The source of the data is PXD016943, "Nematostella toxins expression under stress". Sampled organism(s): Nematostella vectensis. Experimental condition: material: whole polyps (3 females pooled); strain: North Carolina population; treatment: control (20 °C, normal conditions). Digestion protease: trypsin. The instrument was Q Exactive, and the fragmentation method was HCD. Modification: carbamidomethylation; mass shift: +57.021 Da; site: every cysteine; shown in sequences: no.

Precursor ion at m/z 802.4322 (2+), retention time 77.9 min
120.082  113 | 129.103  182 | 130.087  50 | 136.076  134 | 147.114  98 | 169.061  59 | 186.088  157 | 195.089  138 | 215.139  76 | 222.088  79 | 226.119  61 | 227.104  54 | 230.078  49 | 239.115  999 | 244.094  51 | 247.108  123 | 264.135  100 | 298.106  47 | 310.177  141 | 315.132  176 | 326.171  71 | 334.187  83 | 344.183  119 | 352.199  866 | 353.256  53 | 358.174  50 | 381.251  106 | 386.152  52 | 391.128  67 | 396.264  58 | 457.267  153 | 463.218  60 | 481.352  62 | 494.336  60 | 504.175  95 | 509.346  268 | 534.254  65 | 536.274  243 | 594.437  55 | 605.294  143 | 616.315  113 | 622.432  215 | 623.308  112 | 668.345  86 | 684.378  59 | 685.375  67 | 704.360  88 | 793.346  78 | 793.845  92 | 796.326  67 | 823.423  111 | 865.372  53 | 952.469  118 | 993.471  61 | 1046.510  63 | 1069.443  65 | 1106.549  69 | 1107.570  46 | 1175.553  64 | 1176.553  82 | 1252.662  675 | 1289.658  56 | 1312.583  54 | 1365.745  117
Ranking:
#1 THLPGYVADFDKIK (confidence 60%)
#2 other (confidence 40%)
Neutral mass: 1602.850 Da
Ions assigned: imm. F (120.082) | y1-H2O (129.103) | y1-NH3 (130.087) | imm. Y (136.076) | y1 (147.114) | b2 (239.115) | b3-H2O (334.187) | b3 (352.199) | y11 (1252.662) | y12 (1365.745)